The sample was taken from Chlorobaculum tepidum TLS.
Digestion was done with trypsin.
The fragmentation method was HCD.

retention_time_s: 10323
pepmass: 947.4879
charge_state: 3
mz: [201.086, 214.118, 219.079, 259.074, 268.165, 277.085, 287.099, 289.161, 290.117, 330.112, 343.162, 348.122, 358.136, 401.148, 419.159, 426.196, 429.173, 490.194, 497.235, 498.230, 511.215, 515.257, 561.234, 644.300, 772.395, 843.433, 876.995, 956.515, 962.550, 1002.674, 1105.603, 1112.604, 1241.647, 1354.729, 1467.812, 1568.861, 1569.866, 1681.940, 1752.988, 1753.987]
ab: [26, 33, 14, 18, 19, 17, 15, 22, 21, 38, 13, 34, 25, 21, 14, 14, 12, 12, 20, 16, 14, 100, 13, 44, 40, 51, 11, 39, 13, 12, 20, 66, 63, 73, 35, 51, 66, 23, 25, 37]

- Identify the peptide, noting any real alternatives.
  AAAEM(ox)AAGNDAVAITLLEGVLAKEPENR (confidence 0.99)

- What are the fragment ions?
  int AE = 201.086; b3 = 214.118; int M(ox)A = 219.079; int EM(ox)-18 = 259.074; int EM(ox) = 277.085; int GND = 287.099; y2 = 289.161; int M(ox)AA = 290.117; int AEM(ox)-18 = 330.112; b4 = 343.162; int AEM(ox) = 348.122; int AGND = 358.136; int AAEM(ox) = 419.159; b5-64 = 426.196; b5 = 490.194; b6-64 = 497.235; y4-17 = 498.230; y4 = 515.257; b6 = 561.234; y5 = 644.300; y6 = 772.395; y7 = 843.433; y16(2+) = 876.995; y8 = 956.515; y10 = 1112.604; y11 = 1241.647; y12 = 1354.729; y13 = 1467.812; y14 = 1568.861; y14+i = 1569.866; y15 = 1681.940; y16 = 1752.988; y16+i = 1753.987